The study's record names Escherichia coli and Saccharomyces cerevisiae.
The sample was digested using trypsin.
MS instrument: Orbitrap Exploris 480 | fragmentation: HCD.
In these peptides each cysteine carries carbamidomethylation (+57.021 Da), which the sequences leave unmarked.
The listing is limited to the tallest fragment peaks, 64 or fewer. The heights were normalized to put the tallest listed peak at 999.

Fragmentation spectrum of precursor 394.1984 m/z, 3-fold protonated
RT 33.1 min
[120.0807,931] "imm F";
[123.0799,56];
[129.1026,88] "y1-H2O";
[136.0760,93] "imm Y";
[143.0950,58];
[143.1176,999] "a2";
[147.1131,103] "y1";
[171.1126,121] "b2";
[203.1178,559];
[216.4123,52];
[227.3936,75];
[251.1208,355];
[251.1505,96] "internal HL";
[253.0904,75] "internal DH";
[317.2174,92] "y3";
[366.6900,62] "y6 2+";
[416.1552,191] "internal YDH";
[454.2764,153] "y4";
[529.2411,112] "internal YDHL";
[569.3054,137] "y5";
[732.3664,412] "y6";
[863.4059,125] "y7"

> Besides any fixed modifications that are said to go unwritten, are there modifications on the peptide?
Negative.

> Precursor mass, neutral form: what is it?
In daltons, 1179.573, from (m/z − 1.00728) × 3.

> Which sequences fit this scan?
1. GLFMYDHLGK (very strong, 99%)

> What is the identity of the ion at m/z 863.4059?
The peak at m/z 863.4059 belongs to y7, i.e. the last 7 residues (MYDHLGK), charge 1+.